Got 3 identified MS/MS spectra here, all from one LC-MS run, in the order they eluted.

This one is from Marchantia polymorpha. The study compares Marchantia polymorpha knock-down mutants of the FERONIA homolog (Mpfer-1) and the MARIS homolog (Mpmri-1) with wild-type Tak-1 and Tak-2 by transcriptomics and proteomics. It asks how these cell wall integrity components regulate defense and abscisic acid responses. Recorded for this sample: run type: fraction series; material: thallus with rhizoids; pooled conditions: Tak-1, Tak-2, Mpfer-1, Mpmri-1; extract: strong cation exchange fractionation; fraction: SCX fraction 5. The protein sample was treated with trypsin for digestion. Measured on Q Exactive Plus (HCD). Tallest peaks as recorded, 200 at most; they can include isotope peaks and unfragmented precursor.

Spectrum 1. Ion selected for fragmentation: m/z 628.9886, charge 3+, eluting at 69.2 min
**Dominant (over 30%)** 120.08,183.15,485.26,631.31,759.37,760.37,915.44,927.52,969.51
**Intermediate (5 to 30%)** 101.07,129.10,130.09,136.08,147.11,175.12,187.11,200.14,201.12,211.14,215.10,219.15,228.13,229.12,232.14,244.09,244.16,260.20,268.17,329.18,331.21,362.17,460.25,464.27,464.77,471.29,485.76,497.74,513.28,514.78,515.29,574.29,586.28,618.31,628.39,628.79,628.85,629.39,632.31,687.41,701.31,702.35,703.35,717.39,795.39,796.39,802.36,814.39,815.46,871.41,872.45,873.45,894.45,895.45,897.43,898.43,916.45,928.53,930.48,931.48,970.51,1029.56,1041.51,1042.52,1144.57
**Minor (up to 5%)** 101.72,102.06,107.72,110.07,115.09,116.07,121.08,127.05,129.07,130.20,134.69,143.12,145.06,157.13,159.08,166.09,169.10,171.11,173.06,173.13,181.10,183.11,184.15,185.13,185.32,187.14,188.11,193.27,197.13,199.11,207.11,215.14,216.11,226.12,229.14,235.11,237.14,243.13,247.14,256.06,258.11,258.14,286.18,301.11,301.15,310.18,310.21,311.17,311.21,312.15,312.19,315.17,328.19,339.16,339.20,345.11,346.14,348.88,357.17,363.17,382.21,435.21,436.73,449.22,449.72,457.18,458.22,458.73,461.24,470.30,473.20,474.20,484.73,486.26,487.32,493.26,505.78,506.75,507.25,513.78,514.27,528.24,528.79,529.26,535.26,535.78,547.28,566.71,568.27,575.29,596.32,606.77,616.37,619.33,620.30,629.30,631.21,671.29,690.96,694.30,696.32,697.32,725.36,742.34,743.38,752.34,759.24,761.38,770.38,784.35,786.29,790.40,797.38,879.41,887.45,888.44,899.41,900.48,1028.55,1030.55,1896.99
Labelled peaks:
internal-GA-28	101.07
immonium E	102.06
internal-GA	129.07
internal-LG-28	143.12
a2	145.06
internal-LG	171.11
b2	173.06
y1	175.12
internal-TP-18	181.10
internal-PL-28	183.15
internal-PL-28 M+1	184.15
internal-IT-28	187.14
internal-IT-18	197.13
internal-TP	199.11
internal-LD-28	201.12
internal-PL	211.14
internal-IT	215.14
internal-LD	229.12
y2	232.14
internal-NE	244.09
internal-PLG	268.17
internal-GNE	301.11
internal-GDK	301.15
internal-ITP	312.19
y3	331.21
internal-PLGA	339.20
b4	345.11
y9^2+	436.73
b9-18^2+	449.22
b9-18^2+ M+1	449.72
b9^2+	458.22
b9^2+ M+1	458.73
y4	460.25
internal-KLDI	470.30
b5	473.20
b5 M+1	474.20
y10^2+	485.26
y10^2+ M+1	485.76
y10^2+ M+2	486.26
b10-18^2+	497.74
b10^2+	506.75
y11^2+	535.78
b6-18	568.27
y5	574.29
y5 M+1	575.29
b6	586.28
b13-18^2+	618.31
y6	631.31
y6 M+1	632.31
b7	701.31
y7	702.35
y8-17	742.34
y8	759.37
y8 M+1	760.37
y8 M+2	761.38
b8-18	796.39
b8	814.39
y9	872.45
y9 M+1	873.45
b9-18	897.43
b9-18 M+1	898.43
b9	915.44
b9 M+1	916.45
y10	969.51
y10 M+1	970.51
Assignment: GDGDKLDITPLGAGNEVGR picked at isotope +1 (99%)
Formula: C78H130N24O30 | Intensity explained: 51% | Bonds covered: 16 of 18 | Source protein: Uncharacterized protein (AXG93_2415s1040, A0A176VWJ9)

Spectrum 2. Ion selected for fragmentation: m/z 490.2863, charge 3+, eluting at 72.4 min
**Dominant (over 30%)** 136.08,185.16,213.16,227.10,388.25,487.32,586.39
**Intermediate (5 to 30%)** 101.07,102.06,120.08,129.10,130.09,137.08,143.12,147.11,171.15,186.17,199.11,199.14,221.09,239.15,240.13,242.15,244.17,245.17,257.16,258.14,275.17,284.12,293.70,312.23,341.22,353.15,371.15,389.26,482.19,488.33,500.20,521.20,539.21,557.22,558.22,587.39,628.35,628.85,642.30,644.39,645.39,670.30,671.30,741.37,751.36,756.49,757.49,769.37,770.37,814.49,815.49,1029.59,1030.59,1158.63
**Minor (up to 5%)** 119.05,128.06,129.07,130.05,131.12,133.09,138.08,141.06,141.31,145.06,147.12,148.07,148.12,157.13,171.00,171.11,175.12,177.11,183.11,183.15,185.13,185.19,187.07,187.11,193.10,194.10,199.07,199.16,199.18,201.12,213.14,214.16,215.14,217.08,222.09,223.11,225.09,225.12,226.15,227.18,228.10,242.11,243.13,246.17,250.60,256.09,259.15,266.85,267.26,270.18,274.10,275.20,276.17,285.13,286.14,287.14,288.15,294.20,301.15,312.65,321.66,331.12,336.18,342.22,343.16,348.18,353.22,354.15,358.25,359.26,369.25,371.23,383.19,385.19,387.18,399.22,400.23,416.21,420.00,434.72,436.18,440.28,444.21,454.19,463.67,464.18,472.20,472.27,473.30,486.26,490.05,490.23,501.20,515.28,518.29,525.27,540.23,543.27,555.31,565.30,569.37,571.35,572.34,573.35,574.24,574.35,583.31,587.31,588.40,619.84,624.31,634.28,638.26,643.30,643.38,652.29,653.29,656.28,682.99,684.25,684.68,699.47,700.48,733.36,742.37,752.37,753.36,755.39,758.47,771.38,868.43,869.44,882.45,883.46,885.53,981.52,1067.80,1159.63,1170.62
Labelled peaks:
immonium Q	101.07
immonium E	102.06
y1-18	129.10
y1-17	130.09
internal-GI-28	143.12
internal-GS	145.06
y1	147.11
y1 M+1	148.12
internal-GI	171.11
internal-VV-28	171.15
a2	185.16
a2 M+1	186.17
internal-EG	187.07
internal-SE-18	199.07
internal-PE-28	199.11
internal-VV	199.14
b2	213.16
b2 M+1	214.16
internal-SE	217.08
internal-PE	227.10
internal-PE M+1	228.10
internal-IQ	242.15
y4^2+	244.17
internal-EGS-18	256.09
y2-18	257.16
y2-17	258.14
y2-17 M+1	259.15
internal-GIV	270.18
internal-EGS	274.10
y2	275.17
y2 M+1	276.17
internal-PEG	284.12
internal-PEG M+1	285.13
y5^2+	293.70
y5^2+ M+1	294.20
internal-IVV	312.23
internal-GSEG	331.12
internal-VIQ	341.22
internal-VIQ M+1	342.22
internal-PEGS	371.15
y3-17	371.23
internal-SEGI	387.18
y3	388.25
y3 M+1	389.26
internal-EGIV	399.22
internal-VVIQ	440.28
y4	487.32
y4 M+1	488.33
internal-PEGSE	500.20
internal-PEGSE M+1	501.20
a6	555.31
internal-PEGSEG	557.22
internal-PEGSEG M+1	558.22
b6-18	565.30
y5-17	569.37
b6	583.31
y5	586.39
y5 M+1	587.39
y5 M+2	588.40
y12^2+	628.35
y6	699.47
y6 M+1	700.48
a8	741.37
a8 M+1	742.37
b8-18	751.36
b8-18 M+1	752.37
y7	756.49
y7 M+1	757.49
b8	769.37
b8 M+1	770.37
b8 M+2	771.38
b9	882.45
b9 M+1	883.46
y8	885.53
b10	981.52
y10	1029.59
y10 M+1	1030.59
y11	1158.63
y11 M+1	1159.63
Assignment: VLPEGSEGIVVIQK picked at isotope +1 (99%)
Formula: C66H114N16O21 | Intensity explained: 69% | Bonds covered: 11 of 13 | Source protein: MI domain-containing protein (AXG93_4343s1630, A0A176VVE9)

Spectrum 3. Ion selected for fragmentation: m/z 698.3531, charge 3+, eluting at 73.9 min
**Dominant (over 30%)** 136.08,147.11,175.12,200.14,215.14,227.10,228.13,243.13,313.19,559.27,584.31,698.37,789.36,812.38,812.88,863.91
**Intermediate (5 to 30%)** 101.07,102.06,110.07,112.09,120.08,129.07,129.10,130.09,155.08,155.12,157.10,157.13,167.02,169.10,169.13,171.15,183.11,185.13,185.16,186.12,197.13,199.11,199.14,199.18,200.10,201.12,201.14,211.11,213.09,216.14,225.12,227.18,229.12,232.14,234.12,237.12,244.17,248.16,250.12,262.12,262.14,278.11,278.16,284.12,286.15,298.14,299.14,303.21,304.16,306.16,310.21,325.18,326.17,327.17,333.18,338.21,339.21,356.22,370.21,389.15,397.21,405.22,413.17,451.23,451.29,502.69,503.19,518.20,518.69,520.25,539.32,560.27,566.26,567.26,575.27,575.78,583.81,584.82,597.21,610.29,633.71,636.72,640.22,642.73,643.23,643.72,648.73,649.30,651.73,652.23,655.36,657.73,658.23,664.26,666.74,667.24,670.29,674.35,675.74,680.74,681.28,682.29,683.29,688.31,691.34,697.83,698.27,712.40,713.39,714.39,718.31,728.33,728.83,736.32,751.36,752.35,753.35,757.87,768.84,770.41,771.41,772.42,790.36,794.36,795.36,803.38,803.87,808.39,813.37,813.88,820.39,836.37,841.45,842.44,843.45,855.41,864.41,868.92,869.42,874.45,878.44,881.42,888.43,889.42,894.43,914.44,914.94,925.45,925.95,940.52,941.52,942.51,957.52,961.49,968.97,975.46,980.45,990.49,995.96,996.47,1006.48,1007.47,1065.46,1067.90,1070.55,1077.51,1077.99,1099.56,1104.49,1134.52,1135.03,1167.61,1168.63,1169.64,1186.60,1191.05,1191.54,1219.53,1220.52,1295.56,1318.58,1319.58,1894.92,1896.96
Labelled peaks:
a1	102.06
immonium H	110.07
y1-18	129.10
y1-17	130.09
y1	147.11
a2	215.14
a2 M+1	216.14
b2-18	225.12
b2	243.13
y2	262.14
internal-PEA	298.14
internal-PAH	306.16
y3	333.18
b3-18	338.21
b3-18 M+1	339.21
b3	356.22
internal-PAHV	405.22
internal-PEAD	413.17
b4-18	451.29
internal-PAHVD	520.25
y5	559.27
y5 M+1	560.27
y6	688.31
y13^2+	728.33
y13^2+ M+1	728.83
y7	789.36
y7 M+1	790.36
y15-18^2+	803.38
y15-18^2+ M+1	803.87
y15^2+	812.38
y15^2+ M+1	812.88
y16^2+	868.92
y16^2+ M+1	869.42
y8	888.43
y17^2+	925.45
y17^2+ M+1	925.95
y9	975.46
b10-18	1099.56
y10	1104.49
b11-18	1186.60
y11	1219.53
y12	1318.58
y12 M+1	1319.58
Assignment: EILLPAHVDESVTEPEADK picked at isotope +1 (99%)
Formula: C91H146N22O34 | Intensity explained: 31% | Bonds covered: 15 of 18 | Source protein: Uncharacterized protein (MARPO_0081s0068, A0A2R6WKH0)